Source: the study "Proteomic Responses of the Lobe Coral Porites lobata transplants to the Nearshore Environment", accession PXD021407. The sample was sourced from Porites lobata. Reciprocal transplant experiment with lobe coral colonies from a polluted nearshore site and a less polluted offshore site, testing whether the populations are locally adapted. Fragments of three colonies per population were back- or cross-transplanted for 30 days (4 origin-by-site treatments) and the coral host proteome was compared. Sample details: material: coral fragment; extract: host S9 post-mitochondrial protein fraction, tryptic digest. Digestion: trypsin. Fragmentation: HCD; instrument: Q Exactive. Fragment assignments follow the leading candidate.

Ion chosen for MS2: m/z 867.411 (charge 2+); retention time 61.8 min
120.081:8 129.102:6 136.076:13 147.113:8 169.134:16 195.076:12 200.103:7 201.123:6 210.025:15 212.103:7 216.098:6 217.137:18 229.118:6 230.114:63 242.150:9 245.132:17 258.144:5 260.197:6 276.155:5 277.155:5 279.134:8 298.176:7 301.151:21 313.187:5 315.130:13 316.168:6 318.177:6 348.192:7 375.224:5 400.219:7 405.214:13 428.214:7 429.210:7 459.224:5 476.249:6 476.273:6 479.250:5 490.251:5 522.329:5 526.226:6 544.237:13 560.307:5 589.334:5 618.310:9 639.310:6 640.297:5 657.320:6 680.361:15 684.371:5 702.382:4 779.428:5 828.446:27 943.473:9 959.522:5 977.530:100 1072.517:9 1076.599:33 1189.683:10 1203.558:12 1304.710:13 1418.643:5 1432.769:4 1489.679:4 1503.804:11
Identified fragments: [(147.11, "y1"), (260.20, "y2"), (375.22, "y3"), (490.25, "y4"), (618.31, "y6"), (828.45, "y8"), (943.47, "y9"), (1072.52, "y10"), (1203.56, "y11"), (1418.64, "y13"), (1489.68, "y14"), (245.13, "b2"), (316.17, "b3"), (129.10, "y1-H2O"), (217.14, "a2")]
Sequences that fit:
#1 LMASQMEDPLGADDLK 99%
Organism: Porites lobata; Peptide ends: one end was not made by the enzyme